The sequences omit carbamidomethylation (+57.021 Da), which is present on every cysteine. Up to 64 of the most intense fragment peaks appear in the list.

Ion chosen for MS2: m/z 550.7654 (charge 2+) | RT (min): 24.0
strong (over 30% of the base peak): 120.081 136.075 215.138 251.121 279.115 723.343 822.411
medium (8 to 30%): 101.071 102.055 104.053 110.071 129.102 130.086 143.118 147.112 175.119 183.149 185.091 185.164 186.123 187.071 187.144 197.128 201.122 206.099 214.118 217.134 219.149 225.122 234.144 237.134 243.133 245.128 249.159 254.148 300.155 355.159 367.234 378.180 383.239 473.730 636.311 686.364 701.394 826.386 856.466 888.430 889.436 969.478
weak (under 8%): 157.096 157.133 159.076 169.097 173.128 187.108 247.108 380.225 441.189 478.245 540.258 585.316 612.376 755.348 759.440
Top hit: MFVSSAMATR
Chance of being right: 99%
Modified residues: none
Elemental formula: C46H77N13O14S2
Calculated monoisotopic mass: 1099.5154 Da
Backbone bonds with an ion: 6 of 9
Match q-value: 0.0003
Termini: one end was not made by the enzyme
Residues the ladder does not order: S5-A6, M7-T9
Fragment assignments:
251.121: a2
723.343: y7
279.115: b2
822.411: y8
120.081: imm. F
175.119: y1
104.053: imm. M
636.311: y6
378.180: b3
969.478: y9
478.245: y4

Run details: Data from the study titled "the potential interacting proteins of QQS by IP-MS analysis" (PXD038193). The sample originates from Arabidopsis thaliana. Sample conditions: material: anthers; time: flower stage 12-15; genotype: wild type; extract: anti-FLAG immunoprecipitation. Proteins were subjected to digestion with trypsin. MS2 spectra: HCD, acquired on LTQ.